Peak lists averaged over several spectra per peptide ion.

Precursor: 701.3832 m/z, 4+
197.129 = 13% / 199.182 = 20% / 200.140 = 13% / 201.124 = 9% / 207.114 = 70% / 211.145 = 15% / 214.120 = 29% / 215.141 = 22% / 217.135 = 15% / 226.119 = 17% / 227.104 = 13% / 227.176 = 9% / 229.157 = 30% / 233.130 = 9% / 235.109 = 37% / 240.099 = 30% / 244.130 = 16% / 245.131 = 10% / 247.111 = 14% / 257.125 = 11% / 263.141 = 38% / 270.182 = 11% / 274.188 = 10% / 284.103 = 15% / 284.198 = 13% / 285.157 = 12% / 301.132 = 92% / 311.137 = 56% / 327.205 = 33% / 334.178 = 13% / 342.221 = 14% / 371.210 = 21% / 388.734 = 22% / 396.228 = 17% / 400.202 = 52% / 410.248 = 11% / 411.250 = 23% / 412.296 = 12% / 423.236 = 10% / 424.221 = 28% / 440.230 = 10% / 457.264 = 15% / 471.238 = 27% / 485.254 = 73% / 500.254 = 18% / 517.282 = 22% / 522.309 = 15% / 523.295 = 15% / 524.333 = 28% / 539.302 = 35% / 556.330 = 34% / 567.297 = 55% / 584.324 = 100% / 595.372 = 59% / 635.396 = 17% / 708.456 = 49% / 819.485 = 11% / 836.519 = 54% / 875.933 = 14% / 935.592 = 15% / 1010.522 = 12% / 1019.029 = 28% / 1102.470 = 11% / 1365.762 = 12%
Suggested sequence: QQALVLINEDNAKSEDVVQLALHVR
Reliability: 90%
Chemical formula: C121H204N36O40
Explained intensity: 34%
Bond coverage: 11 of 24
Explained peaks: 274.188 is y2; 411.250 is y3; 524.333 is y4; 595.372 is y5; 708.456 is y6; 836.519 is y7; 935.592 is y8; 1365.762 is y12; 522.309 is y14(3+); 1019.029 is y18(2+); 257.125 is b2; 819.485 is y7-17; 410.248 is y7-17(2+); 1010.522 is y18-17(2+); 240.099 is b2-17; 311.137 is b3-17; 423.236 is b4-18; 424.221 is b4-17; 523.295 is b5-17; 635.396 is b6-18; 875.933 is b16-18(2+); 284.198 is int. ALV; 327.205 is int. VVQ

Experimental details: The sample was prepared from Escherichia coli. Fragmentation mode: HCD.